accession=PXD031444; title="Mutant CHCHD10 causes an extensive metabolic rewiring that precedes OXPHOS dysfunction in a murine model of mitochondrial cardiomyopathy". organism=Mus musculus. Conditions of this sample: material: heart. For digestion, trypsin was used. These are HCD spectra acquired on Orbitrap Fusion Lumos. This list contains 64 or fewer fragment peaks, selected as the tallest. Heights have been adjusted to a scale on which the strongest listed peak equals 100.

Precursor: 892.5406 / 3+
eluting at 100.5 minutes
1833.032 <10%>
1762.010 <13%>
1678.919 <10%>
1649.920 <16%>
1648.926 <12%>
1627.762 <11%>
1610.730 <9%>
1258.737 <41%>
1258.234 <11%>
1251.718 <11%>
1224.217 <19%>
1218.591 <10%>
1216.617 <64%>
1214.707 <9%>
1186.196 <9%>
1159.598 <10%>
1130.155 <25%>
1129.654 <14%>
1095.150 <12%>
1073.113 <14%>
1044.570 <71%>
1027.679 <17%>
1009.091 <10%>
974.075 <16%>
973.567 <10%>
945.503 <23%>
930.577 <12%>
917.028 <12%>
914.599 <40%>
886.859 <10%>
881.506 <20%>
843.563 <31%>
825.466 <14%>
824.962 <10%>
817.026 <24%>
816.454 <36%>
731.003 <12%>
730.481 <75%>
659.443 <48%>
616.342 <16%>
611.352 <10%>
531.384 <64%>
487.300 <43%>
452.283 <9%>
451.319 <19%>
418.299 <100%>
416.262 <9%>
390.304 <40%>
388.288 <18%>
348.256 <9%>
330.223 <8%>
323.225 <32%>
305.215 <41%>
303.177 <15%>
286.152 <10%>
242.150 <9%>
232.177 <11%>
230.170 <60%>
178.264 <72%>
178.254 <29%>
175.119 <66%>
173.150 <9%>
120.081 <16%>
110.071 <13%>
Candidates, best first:
- [TMTpro]-LIQALALK[TMTpro]GDVESIEAIQR: 99%
Calculated mass: 2674.5878 Da | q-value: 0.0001 | From protein: Leucine-rich PPR motif-containing protein, mitochondrial (Lrpprc, Q6PB66) | Protein's organism: Mus musculus | Precursor neutral mass: 2674.600 Da | Order taken from the database: S13-I14
Fragment assignments:
418.299  b1
730.481  b4
1044.570  y9
175.119  y1
1216.617  y11
531.384  b2
659.443  b3
487.300  y4
305.215  tag ion
914.599  b6
390.304  a1
816.454  y7
843.563  b5
1130.155  y18++ isotope
945.503  y8
881.506  y13++
1027.679  b7
616.342  y5
974.075  y15++ isotope
1649.920  y12 isotope
303.177  y2
1129.654  y18++
825.466  y12++ isotope
1073.113  y17++
1762.010  y13
930.577  b12++
1648.926  y12
917.028  y14++
1095.150  b15++
286.152  y2-NH3
1159.598  y10
886.859  precursor-NH3+++
973.567  y15++
824.962  y12++
1009.091  y16++
1833.032  y14
416.262  y3
242.150  int(IQ)